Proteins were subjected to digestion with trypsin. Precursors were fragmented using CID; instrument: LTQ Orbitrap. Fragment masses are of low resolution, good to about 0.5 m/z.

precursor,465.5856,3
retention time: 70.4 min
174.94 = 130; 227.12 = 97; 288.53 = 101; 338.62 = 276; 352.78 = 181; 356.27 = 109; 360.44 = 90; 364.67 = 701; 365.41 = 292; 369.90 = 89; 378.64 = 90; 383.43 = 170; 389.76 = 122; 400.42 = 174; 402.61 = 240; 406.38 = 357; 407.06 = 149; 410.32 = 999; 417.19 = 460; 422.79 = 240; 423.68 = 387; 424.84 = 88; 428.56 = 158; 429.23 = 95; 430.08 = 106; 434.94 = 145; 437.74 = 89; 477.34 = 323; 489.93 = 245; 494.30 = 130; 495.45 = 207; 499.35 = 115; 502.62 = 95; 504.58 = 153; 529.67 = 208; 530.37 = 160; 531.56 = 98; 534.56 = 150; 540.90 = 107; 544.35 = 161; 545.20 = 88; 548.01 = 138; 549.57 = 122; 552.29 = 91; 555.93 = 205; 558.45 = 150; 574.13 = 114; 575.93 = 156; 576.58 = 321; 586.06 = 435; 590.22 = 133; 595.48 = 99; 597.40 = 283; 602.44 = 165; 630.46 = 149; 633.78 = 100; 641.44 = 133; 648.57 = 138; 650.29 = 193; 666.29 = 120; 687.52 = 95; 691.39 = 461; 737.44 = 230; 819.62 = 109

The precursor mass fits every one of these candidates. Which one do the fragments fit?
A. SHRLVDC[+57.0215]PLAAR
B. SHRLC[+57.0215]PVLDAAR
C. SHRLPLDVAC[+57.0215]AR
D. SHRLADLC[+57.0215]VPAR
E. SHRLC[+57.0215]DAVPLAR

Answer: C

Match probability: 0.99
Assigned peaks: b6++ (352.78) | y3+ (406.38) | b7++ (410.32) | y4+ (477.34) | b4+ (494.30) | b9++ (495.45) | y5-H2O+ (558.45) | y5+ (576.58) | y10++ (586.06) | y6+ (691.39) | b7+ (819.62)